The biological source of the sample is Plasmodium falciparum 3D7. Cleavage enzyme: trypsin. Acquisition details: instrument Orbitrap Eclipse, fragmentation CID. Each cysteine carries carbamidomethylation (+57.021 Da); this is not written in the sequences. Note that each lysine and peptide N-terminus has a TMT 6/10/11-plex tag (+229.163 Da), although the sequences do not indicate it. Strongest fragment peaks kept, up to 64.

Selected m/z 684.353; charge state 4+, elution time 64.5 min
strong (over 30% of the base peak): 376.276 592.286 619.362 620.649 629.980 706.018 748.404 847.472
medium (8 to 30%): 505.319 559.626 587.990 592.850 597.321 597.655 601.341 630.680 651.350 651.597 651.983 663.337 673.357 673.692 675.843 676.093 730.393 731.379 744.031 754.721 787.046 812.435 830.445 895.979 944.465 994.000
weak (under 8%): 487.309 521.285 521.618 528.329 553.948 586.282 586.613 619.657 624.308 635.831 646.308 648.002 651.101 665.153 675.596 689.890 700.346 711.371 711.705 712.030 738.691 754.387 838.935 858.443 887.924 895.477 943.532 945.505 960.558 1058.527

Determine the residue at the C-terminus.
Lysine, written K.

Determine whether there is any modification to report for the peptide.
Yes, it is modified: phosphorylation on S9.

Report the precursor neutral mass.
Take the m/z, subtract 1.00728, multiply what remains by 4, and you get 2733.383 Da.

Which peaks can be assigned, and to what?
629.98 [b12^3+], 592.29 [b11^3+], 748.40 [y4], 619.36 [y3], 847.47 [y5], 706.02 [b14^3+], 376.28 [y1], 787.05 [b16^3+], 505.32 [y2], 731.38 [y4-NH3], 744.03 [b15^3+], 944.47 [b12^2+], 592.85 [b6^2+], 994.00 [b13^2+], 601.34 [b3], 830.45 [y5-NH3], 895.98 [b12-H3PO4^2+ isotope], 730.39 [y4-H2O], 528.33 [b5^2+], 887.92 [b11^2+], 960.56 [y6], 712.03 [y14^3+], 895.48 [b12-H3PO4^2+], 487.31 [y2-H2O], 689.89 [b8^2+], 1058.53 [b14^2+], 838.94 [b11-H3PO4^2+], 943.53 [y6-NH3], 553.95 [b10^3+]

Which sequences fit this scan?
* IEEPKEGHS[Phospho]NDIVENEK - 99%

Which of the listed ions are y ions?
y1, y2, y3, y4, y5, y6 and y14.

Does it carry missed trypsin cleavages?
Count: 1. Location: after K5.